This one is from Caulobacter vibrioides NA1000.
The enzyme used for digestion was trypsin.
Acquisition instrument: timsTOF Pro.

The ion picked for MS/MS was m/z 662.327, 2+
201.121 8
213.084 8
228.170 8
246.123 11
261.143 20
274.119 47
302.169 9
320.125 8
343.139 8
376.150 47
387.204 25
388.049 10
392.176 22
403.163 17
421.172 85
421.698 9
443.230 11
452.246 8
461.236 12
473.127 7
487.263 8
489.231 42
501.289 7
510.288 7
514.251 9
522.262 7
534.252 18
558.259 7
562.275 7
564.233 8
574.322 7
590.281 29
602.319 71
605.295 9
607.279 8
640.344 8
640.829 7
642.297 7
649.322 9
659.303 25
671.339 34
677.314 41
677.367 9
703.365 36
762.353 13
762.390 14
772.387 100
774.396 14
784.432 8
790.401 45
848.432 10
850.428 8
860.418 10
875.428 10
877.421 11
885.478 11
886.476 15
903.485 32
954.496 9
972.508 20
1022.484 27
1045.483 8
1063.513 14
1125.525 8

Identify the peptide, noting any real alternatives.
SITPDYLIC[Carbamidomethyl]LE
Posterior probability: 99%

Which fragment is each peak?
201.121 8 b2
213.084 8 none
228.170 8 none
246.123 11 none
261.143 20 y2
274.119 47 none
302.169 9 b3
320.125 8 none
343.139 8 none
376.150 47 int. PDY
387.204 25 int. LIC[Carbamidomethyl]
388.049 10 none
392.176 22 none
403.163 17 y3-H2O
421.172 85 y3
421.698 9 none
443.230 11 none
452.246 8 none
461.236 12 none
473.127 7 none
487.263 8 none
489.231 42 int. PDYL
501.289 7 none
510.288 7 none
514.251 9 b5
522.262 7 none
534.252 18 y4
558.259 7 none
562.275 7 none
564.233 8 none
574.322 7 none
590.281 29 none
602.319 71 int. PDYLI
605.295 9 none
607.279 8 none
640.344 8 none
640.829 7 none
642.297 7 none
649.322 9 a6
659.303 25 b6-H2O
671.339 34 none
677.314 41 b6
677.367 9 none
703.365 36 none
762.353 13 int. PDYLIC[Carbamidomethyl]
762.390 14 none
772.387 100 b7-H2O
774.396 14 none
784.432 8 none
790.401 45 b7
848.432 10 none
850.428 8 none
860.418 10 none
875.428 10 none
877.421 11 none
885.478 11 b8-H2O
886.476 15 none
903.485 32 b8
954.496 9 none
972.508 20 none
1022.484 27 y8
1045.483 8 b9-H2O
1063.513 14 b9
1125.525 8 none